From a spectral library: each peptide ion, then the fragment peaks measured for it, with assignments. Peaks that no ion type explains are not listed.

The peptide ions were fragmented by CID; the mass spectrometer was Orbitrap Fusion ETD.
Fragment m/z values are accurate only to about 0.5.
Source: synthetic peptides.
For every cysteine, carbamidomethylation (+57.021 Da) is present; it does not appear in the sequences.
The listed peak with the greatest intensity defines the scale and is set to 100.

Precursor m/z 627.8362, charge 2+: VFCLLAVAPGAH
381.15	100	y4
382.17	22	y4 13C
407.14	8	b3
452.20	94	y5
453.19	26	y5 13C
504.94	14	y10^2
520.28	12	b4
551.28	46	y6
552.24	14	y6 13C
619.08	25	precursor-H2O^2
622.40	20	y7
704.41	39	b6
705.38	22	b6 13C
735.45	13	y8
775.50	7	a7
803.45	79	b7
804.41	40	b7 13C
848.50	8	y9
874.46	73	b8
875.48	48	b8 13C
1008.54	5	y10
ID confidence: secure